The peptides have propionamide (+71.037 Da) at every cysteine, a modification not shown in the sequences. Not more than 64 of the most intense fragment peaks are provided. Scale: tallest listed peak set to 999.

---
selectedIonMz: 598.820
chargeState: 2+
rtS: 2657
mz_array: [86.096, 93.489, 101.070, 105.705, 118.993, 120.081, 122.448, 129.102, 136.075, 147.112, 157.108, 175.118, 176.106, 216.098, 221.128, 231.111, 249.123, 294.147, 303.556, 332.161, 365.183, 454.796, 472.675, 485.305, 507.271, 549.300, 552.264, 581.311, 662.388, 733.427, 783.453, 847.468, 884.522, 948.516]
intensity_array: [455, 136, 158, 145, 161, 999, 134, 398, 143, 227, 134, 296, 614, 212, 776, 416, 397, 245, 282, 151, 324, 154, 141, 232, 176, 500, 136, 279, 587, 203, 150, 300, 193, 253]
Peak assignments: {"147.112": "y1", "294.147": "y2", "365.183": "y3", "549.300": "y5", "662.388": "y6", "733.427": "y7", "847.468": "y8", "948.516": "y9", "249.123": "b2", "129.102": "y1-H2O", "485.305": "y5-CH4SO", "884.522": "y9-CH4SO", "231.111": "b2-H2O", "332.161": "b3-H2O", "221.128": "a2", "216.098": "internal TN", "86.096": "immonium L/I", "120.081": "immonium F"}
Best hit: FTTNAIALAM(+15.99)K
Chance of being right: 99%
Molecular formula: C53H89N13O16S; Monoisotopic mass: 1195.6271 Da; Matched intensity: 68%; Bonds covered: 8 of 10; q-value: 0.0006; Protein match: Proteasome subunit beta type-9 (PSMB9, Q3SZC2); Protein's organism: Bos taurus; Observed mass: 1195.625 Da; Stretches of unproven order: F1-T2, A7-L8

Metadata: Species of origin: Bos taurus. Proteins were cut into peptides with trypsin. The mass spectrometer was Q Exactive HF.